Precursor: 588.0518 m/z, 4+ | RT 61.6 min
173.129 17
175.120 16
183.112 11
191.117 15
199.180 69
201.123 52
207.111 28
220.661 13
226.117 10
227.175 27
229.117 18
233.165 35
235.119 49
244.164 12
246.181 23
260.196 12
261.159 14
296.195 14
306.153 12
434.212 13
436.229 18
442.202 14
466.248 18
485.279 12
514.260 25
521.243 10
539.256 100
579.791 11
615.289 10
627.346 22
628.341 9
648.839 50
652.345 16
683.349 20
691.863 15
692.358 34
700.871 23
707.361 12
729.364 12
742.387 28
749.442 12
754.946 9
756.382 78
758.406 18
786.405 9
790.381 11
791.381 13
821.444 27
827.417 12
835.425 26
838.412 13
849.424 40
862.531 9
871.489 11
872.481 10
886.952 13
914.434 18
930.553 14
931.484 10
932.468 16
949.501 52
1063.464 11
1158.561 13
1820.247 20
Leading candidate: RVEELLGRPMDSQWIPHAQS
Match probability: 0.90
Modified residues: none | Elemental formula: C102H161N31O31S | Theoretical neutral mass: 2348.1695 Da | Error: +3.6 ppm | Cleavages seen: 8 of 19 | From protein: Signal transducer and activator of transcription 5B (STAT5B, P51692) | Protein positions: 768-787 | Protein's organism: Homo sapiens | Measured neutral mass: 2348.178 Da | Order taken from the database: R1-E4, L6-D11, H17-S20
Peak assignments: int(PHA) (306.153) | int(PHAQ) (434.212) | y4 (442.202) | b4 (514.260) | y5-H2O (521.243) | y5 (539.256) | b5 (627.346) | b11^2+ (648.839) | y6 (652.345) | b12-H2O^2+ (683.349) | b12^2+ (692.358) | b13^2+ (756.382) | y7 (838.412) | b14^2+ (849.424)

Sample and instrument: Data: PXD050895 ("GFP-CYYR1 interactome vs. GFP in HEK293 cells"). Sample organism: Homo sapiens. The sample: strain: HEK293; material: cell lysate; extract: GFP-Trap affinity pull-down. Protein cleavage by trypsin. For these measurements the instrument was Q Exactive HF-X and fragmentation was done by HCD.